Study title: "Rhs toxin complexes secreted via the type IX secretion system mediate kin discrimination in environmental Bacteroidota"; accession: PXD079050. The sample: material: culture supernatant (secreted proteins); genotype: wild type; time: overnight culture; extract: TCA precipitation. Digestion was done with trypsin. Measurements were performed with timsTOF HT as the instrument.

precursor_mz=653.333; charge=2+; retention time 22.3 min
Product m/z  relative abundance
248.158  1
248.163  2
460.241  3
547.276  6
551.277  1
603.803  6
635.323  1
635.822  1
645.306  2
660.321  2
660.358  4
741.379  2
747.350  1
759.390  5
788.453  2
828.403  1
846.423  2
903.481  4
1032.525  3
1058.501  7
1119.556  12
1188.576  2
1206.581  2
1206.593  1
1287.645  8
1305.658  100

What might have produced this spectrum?
#1 VSSEDKISPDTK: 99%

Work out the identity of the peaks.
y2 (248.163), y4 (460.241), y5 (547.276), y10-18^2+ (551.277), y11^2+ (603.803), y6 (660.358), b7-18 (741.379), b7 (759.390), y7 (788.453), b8 (846.423), y8 (903.481), y9 (1032.525), b10 (1058.501), y10 (1119.556), y11-18 (1188.576), y11 (1206.581), p (1305.658)

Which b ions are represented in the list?
b7, b8 and b10.

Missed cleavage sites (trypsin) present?
1 found, after K6.